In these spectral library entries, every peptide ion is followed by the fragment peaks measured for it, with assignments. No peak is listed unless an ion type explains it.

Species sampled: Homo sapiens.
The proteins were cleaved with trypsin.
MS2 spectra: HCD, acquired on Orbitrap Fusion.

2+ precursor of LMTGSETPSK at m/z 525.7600
129.102: 265 (y1-H2O)
147.112: 162 (y1)
217.137: 571 (a2)
245.131: 160 (b2)
331.197: 501 (y3)
432.245: 152 (y4)
460.213: 104 (y9-H2O 2+)
648.321: 143 (y6)
705.340: 380 (y7)
788.383: 131 (y8-H2O)
806.391: 999 (y8)
937.429: 205 (y9)
Confidence: 99%